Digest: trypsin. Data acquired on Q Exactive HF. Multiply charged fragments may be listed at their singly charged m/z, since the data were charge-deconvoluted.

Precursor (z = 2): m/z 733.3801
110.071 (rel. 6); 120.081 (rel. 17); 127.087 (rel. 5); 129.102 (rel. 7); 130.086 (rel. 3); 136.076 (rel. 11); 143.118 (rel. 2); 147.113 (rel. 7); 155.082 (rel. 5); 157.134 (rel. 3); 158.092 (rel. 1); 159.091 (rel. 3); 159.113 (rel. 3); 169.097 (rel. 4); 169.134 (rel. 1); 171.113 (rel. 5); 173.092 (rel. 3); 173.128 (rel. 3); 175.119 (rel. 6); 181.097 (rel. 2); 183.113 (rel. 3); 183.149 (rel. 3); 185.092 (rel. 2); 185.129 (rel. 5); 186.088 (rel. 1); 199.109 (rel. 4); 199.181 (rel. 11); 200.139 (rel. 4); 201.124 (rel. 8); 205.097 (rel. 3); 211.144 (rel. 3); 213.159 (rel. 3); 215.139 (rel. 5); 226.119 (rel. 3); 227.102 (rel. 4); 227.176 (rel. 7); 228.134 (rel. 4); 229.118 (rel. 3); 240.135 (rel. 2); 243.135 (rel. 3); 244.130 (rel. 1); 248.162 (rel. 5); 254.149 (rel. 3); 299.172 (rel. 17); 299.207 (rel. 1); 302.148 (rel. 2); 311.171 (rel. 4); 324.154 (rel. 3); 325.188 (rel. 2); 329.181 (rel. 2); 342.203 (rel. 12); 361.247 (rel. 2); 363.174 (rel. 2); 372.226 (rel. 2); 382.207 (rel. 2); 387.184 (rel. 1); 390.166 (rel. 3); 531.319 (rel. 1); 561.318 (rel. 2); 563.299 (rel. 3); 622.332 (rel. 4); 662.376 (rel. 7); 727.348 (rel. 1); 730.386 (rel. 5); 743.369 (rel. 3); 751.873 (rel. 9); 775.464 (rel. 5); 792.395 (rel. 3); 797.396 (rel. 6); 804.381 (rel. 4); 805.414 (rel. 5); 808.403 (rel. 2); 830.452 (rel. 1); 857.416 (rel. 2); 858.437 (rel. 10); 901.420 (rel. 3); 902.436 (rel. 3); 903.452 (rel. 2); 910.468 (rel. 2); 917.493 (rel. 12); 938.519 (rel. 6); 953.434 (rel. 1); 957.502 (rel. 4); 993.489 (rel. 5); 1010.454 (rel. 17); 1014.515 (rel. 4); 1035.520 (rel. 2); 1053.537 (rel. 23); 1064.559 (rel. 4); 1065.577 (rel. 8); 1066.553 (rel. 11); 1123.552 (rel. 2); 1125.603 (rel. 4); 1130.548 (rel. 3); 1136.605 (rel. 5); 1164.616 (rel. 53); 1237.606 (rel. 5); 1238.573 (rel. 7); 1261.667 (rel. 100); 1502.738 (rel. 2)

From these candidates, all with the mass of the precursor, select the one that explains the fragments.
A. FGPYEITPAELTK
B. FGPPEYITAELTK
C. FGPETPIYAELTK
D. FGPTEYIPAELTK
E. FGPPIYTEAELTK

It's B: FGPPEYITAELTK.

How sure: 99%
Ions assigned:
* 147.113 = y1
* 248.162 = y2
* 361.247 = y3
* 561.318 = y5
* 662.376 = y6
* 775.464 = y7
* 938.519 = y8
* 1164.616 = y10
* 1261.667 = y11
* 205.097 = b2
* 302.148 = b3
* 804.381 = b7
* 129.102 = y1-H2O
* 130.086 = y1-NH3
* 622.332 = y11-H2O 2+
* 324.154 = int. PPE
* 390.166 = int. PEY
* 120.081 = immonium F
* 136.076 = immonium Y